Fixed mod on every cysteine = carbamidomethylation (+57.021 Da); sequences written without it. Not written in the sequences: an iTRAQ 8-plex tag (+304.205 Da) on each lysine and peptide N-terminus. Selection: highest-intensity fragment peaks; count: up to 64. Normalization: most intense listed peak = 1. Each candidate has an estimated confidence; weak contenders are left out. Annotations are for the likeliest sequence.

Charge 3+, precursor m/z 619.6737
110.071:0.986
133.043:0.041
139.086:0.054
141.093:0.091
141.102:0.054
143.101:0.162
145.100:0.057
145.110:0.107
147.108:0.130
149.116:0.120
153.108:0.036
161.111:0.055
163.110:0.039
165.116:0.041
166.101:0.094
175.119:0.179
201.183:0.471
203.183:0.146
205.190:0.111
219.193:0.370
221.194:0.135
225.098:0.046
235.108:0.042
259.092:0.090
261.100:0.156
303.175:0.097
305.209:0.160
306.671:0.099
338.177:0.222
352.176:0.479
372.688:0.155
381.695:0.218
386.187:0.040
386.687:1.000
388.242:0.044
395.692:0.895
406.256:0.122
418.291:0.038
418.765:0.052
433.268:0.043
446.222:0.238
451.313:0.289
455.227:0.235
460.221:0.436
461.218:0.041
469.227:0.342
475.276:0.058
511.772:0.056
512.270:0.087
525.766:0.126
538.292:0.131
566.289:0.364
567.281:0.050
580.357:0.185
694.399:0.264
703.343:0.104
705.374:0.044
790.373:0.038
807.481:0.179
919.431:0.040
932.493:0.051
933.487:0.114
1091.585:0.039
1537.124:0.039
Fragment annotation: y1 +K 451.31; y2 +E 580.36; y3 +N 694.40; y4 +I 807.48; b1 +T 406.26; b2 +C 566.29; b3 +H 703.34; b3²⁺ 352.18; b4 +S 790.37; b4²⁺ 395.69; b5²⁺ +F 469.23; b6²⁺ +I 525.77; b4-H2O²⁺ 386.69; b5-H2O 919.43; b5-H2O²⁺ 460.22; a2 538.29; int(HS) 225.10; int(SF) 235.11; imm. H 110.07; imm. C(cam) 133.04; whole tag 305.21
Peptide candidates:
#1 TCHSFIINEK (confident)
Mods: only the fixed ones | Formula: C68[13C]14H133N21[15N]2O23S | Precursor error: -4.5 ppm | Explained intensity: 57% | Backbone bonds with an ion: 9 of 9 | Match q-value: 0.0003

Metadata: Protein digestion was performed with trypsin. Acquisition instrument: Q Exactive.